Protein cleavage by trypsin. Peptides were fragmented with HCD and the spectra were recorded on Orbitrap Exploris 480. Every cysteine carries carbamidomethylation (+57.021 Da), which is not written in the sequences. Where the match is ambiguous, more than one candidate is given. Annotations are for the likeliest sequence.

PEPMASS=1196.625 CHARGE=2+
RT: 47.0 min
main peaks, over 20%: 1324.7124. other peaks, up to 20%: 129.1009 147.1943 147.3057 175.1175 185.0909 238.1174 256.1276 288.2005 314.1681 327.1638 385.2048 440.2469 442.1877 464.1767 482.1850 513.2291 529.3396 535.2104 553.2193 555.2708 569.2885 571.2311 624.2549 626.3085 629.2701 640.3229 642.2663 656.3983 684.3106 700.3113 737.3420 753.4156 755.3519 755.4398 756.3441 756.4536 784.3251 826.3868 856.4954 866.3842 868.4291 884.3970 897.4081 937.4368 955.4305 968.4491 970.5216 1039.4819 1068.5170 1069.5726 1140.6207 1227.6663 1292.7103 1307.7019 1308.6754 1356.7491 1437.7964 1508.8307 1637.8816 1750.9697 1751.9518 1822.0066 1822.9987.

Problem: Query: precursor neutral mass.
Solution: 2391.235 Da, which is the difference m/z − 1.00728 multiplied by 2.

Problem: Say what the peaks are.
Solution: 175.1175 y(1), 288.2005 y(2), 529.3396 y(4), 755.4398 y(6), 856.4954 y(7), 970.5216 y(8), 1069.5726 y(9), 1140.6207 y(10), 1227.6663 y(11), 1324.7124 y(12), 1437.7964 y(13), 1508.8307 y(14), 1637.8816 y(15), 1750.9697 y(16), 1822.0066 y(17), 571.2311 b(6), 642.2663 b(7), 755.3519 b(8), 884.3970 b(9), 955.4305 b(10), 1068.5170 b(11), 1307.7019 y(12)-NH3, 482.1850 b(5)-H2O, 553.2193 b(6)-H2O, 624.2549 b(7)-H2O, 737.3420 b(8)-H2O, 866.3842 b(9)-H2O, 937.4368 b(10)-H2O, 185.0909 int. PS, 238.1174 int. PSA-H2O, 256.1276 int. PSA, 314.1681 int. ALE, 327.1638 int. PSAA, 385.2048 int. AALE, 440.2469 int. PSAAL, 442.1877 int. NTPE, 569.2885 int. PSAALE, 1822.9987 y(17) isotope

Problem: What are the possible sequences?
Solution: EADPSAALEALPSAVNTPELQIR (99%)

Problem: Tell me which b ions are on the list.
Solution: b6, b7, b8, b9, b10 and b11.